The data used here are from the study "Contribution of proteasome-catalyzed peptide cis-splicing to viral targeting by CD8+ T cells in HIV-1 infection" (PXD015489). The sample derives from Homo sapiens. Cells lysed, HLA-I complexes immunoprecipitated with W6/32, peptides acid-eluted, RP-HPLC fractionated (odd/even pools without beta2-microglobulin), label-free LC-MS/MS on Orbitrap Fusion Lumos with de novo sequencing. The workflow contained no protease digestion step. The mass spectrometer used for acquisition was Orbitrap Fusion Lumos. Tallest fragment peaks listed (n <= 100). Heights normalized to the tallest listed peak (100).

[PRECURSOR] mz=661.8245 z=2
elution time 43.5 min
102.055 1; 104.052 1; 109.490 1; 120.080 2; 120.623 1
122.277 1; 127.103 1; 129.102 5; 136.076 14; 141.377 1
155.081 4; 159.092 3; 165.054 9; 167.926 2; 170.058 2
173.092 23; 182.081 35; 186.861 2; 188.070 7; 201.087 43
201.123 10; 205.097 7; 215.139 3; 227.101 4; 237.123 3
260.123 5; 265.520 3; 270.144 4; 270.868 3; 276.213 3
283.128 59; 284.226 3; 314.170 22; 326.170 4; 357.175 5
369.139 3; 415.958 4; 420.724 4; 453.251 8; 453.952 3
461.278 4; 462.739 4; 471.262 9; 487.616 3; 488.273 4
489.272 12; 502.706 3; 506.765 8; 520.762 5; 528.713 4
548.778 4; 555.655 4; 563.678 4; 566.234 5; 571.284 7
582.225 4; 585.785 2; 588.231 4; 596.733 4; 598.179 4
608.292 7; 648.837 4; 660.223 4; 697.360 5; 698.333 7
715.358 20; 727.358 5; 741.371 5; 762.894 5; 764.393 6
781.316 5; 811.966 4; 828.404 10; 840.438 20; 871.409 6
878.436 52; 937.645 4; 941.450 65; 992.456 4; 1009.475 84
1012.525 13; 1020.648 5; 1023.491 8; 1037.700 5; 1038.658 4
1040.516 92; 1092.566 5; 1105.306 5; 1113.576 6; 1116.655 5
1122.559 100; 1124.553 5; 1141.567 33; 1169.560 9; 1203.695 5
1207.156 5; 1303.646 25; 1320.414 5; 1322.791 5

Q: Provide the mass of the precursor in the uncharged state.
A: The m/z less the proton mass (1.00728), all multiplied by 2, is 1321.634 Da.

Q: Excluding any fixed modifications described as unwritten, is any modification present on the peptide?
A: No modification to report.

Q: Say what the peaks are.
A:
182.08  y1 +Y
283.13  y2 +T
608.29  y5 +PEV
764.39  y6 +R
878.44  y7 +N
1009.48  y8 +M
1122.56  y9 +L
201.09  b2 +AE
314.17  b3 +L
715.36  b6 +MNR
941.45  b8 +PE
1040.52  b9 +V
520.76  b9 2+
1141.57  b10 +T
571.28  b10 2+
992.46  y8-NH3
698.33  b6-NH3
1023.49  b9-NH3
173.09  a2
1012.53  a9
1113.58  a10
201.12  int(VT)
227.10  int(PE)
326.17  int(PEV)
102.06  immonium E
104.05  immonium M
136.08  immonium Y

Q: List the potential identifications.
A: AELMNRPEVTY - 0.99

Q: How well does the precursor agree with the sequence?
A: Using the theoretical m/z of 661.8241, one obtains an error of +0.6 ppm.

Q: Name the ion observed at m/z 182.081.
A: m/z 182.081 is identified as y1, representing the last residue (Y), charge 1+.

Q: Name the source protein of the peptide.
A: CD82 antigen (CD82, P27701), residues 162 to 172.